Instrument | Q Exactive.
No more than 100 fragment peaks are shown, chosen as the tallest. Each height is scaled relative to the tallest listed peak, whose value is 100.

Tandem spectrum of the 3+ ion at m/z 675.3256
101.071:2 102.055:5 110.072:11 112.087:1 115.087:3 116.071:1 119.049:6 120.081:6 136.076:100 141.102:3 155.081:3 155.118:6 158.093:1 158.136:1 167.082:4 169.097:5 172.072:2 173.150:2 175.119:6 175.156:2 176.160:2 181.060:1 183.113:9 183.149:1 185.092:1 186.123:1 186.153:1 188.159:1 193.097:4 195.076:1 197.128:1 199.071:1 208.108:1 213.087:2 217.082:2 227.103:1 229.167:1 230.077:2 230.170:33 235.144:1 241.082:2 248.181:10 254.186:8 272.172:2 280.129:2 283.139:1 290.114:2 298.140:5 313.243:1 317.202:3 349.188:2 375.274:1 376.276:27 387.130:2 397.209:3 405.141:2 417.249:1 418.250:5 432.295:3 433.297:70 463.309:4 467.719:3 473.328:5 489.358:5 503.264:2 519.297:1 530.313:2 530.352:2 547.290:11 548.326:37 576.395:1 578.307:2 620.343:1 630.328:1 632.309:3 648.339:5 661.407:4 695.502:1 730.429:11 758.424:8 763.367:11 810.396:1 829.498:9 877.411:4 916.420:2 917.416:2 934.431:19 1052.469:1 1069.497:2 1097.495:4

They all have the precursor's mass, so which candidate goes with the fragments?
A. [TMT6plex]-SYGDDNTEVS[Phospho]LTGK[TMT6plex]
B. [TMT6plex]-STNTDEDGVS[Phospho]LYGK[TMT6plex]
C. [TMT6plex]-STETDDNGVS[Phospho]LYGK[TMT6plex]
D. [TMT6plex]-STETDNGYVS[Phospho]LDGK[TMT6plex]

[TMT6plex]-STETDNGYVS[Phospho]LDGK[TMT6plex], choice D.

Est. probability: 99%
Peak labels: y1 376.276, y2 433.297, y3 548.326, y4 661.407, b1 317.202, b2 418.250, b3 547.290, b4 648.339, b5 763.367, b6 877.411, b7 934.431, b8 1097.495, y3-H2O 530.313, y5-H3PO4 730.429, y5-H2O 810.396, y6-H3PO4 829.498, b4-H2O 630.328, b7-H2O 916.420, a3 519.297, a4 620.343, a8 1069.497, internal NG 172.072, internal TD-H2O 199.071, internal TD 217.082, internal DN 230.077, imm. E 102.055, imm. Y 136.076, tag ion 230.170, b7-H2O isotope 917.416